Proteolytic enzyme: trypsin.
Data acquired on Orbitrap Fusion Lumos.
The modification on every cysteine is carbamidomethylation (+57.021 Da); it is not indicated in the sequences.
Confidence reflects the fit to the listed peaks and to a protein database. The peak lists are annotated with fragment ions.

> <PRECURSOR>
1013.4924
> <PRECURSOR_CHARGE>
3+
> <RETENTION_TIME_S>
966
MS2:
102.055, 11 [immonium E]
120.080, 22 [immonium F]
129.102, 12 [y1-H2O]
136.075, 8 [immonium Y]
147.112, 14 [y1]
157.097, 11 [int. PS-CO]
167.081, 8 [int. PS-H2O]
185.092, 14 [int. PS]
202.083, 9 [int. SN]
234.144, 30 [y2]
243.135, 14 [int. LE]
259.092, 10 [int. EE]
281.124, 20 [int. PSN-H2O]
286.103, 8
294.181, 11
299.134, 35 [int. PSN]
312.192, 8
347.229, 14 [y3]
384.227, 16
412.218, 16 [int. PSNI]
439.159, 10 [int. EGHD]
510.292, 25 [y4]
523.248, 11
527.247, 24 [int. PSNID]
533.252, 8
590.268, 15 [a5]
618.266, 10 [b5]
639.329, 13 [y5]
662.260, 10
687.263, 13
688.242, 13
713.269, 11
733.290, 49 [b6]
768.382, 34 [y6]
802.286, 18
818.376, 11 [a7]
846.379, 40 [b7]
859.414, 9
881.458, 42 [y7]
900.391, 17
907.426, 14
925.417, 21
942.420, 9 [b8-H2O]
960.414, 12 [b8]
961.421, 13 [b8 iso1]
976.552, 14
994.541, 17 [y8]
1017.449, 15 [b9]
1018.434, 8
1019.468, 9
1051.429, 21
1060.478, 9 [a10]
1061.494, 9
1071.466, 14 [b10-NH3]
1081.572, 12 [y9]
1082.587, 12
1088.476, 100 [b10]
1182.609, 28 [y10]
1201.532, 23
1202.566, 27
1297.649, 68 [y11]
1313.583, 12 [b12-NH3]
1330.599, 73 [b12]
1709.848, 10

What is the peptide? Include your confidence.
- FFEGHDINGALEPSNIDTSILEEYISK - 99%

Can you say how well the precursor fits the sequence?
The computed m/z is 1013.4925; the error is therefore -0.1 ppm.

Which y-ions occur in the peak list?
y1, y2, y3, y4, y5, y6, y7, y8, y9, y10 and y11.